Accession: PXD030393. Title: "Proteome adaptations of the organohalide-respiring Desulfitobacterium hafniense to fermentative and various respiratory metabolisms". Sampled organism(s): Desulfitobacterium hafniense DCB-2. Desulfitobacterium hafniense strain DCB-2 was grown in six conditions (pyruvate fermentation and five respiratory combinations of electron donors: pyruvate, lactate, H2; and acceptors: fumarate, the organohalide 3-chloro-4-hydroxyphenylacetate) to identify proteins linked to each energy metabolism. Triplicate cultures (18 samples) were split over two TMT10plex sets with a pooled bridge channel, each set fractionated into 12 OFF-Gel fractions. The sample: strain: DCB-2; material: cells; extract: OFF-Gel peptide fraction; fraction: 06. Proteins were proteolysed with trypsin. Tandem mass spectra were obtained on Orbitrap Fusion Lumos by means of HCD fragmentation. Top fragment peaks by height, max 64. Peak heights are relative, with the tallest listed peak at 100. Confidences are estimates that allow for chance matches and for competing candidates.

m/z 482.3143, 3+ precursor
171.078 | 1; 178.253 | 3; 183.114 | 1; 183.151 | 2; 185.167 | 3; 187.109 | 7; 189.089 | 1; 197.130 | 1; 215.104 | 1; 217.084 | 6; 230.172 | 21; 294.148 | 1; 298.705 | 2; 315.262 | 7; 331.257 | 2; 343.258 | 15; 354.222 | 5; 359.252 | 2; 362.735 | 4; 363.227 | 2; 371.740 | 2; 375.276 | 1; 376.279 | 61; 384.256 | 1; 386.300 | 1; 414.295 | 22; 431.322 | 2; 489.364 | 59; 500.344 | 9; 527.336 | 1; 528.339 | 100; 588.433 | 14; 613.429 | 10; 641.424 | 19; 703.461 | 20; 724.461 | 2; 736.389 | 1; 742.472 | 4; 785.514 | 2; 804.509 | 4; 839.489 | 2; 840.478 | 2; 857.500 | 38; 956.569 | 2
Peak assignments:
376.28: y(1) +K(tmt)
489.36: y(2) +I
588.43: y(3) +V
703.46: y(4) +D
804.51: y(5) +T
343.26: b(1) +(tmt)-I
414.30: b(2) +A
528.34: b(3) +N
641.42: b(4) +I
742.47: b(5) +T
857.50: b(6) +D
956.57: b(7) +V
359.25: y(1)-17
724.46: b(5)-18
839.49: b(6)-18
840.48: b(6)-17
315.26: a(1)
386.30: a(2)
500.34: a(3)
613.43: a(4)
187.11: int DV-28
189.09: int TD-28
215.10: int DV
217.08: int TD
230.17: whole tag
Putative peptide: (tmt)-IANITDVIK(tmt)
Probability: 0.99
Formula: C60[13C]8H119N13[15N]2O18
Monoisotopic mass: 1443.9067 Da
Explained intensity: 92%
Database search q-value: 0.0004
Protein: Methyl-accepting chemotaxis sensory transducer (Dhaf_4393, B8FVJ6)